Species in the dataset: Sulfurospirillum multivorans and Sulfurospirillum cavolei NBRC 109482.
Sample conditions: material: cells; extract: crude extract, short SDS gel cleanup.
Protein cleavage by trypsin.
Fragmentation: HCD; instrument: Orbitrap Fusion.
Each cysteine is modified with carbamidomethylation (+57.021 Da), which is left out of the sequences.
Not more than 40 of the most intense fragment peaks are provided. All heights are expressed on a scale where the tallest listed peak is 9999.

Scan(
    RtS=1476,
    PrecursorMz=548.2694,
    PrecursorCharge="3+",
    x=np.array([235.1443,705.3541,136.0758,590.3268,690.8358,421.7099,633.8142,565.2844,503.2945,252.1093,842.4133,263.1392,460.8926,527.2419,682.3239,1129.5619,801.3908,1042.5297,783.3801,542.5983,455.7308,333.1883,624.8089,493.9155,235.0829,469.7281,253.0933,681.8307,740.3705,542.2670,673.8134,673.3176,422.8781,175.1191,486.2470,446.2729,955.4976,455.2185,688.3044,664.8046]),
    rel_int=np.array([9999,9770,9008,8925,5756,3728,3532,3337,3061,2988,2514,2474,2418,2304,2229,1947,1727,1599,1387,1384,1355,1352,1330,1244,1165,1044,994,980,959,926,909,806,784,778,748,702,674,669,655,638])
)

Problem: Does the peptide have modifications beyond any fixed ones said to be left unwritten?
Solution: No, there is none to report.

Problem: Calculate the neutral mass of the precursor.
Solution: That works out to 1641.786 Da: (m/z − 1.00728) × 3.

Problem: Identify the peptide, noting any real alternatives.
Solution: YVNHSSLHDSGLTGR (prob. 0.99)

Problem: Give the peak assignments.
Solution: 175.1191: y1, 333.1883: y3, 446.2729: y4, 503.2945: y5, 590.3268: y6, 705.3541: y7, 842.4133: y8, 421.7099: y8^2, 955.4976: y9, 1042.5297: y10, 1129.5619: y11, 565.2844: y11^2, 633.8142: y12^2, 422.8781: y12^3, 690.8358: y13^2, 460.8926: y13^3, 740.3705: y14^2, 493.9155: y14^3, 263.1392: b2, 688.3044: b6, 801.3908: b7, 469.7281: b8^2, 527.2419: b9^2, 624.8089: y12-H2O^2, 681.8307: y13-H2O^2, 682.3239: y13-NH3^2, 783.3801: b7-H2O, 235.1443: a2, 542.2670: p-H2O^3, 542.5983: p-NH3^3, 252.1093: internal NH, 253.0933: internal HD, 136.0758: immonium Y